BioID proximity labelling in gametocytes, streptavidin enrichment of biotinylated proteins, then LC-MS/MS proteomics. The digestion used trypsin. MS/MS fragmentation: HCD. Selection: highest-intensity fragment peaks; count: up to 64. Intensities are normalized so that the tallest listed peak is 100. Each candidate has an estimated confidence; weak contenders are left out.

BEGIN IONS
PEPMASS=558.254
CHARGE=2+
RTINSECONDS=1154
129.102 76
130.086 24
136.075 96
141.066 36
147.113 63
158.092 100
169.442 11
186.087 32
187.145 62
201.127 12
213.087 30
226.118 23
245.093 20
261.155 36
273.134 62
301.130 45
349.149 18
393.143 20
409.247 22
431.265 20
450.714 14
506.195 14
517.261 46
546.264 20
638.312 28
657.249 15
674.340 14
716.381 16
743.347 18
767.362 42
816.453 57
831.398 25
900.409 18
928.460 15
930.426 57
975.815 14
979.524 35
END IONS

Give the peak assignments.
129.102	y1-H2O
130.086	y1-NH3
136.075	immonium Y
147.113	y1
158.092	a2
186.087	b2
349.149	b3
393.143	int NDY
409.247	y3
638.312	y5
767.362	y6
930.426	y7

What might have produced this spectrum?
1. NAYENDYVK: 0.99

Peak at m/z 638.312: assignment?
The ion observed at m/z 638.312 is y5. It represents the last 5 residues (NDYVK), charge 1+.

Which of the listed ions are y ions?
y1, y3, y5, y6 and y7.

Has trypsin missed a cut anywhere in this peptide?
No, none.

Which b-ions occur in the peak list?
b2 and b3.